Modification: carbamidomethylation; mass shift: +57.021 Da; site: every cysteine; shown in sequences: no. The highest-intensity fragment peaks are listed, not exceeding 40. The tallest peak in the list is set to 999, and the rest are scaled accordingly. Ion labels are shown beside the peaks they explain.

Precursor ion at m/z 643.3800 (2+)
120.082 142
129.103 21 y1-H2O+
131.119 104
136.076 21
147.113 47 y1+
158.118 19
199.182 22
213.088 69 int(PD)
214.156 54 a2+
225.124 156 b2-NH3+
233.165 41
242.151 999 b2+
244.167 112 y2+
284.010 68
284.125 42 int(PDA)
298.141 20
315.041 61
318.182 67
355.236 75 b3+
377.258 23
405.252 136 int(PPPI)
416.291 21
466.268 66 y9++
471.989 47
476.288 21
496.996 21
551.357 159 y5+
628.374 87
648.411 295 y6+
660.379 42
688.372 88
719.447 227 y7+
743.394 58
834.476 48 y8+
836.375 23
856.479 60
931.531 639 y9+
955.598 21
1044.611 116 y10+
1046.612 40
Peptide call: IQIPDAPPPIPK
P(correct): 0.90
Alternatives: n/a
Modified residues: none | Monoisotopic mass: 1284.7442 Da | Precursor error: +1.0 ppm | Taxon: Homo sapiens | Residues whose order the peaks leave open: I1-Q2, P8-I10

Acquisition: Species: Homo sapiens. Fragmentation = HCD.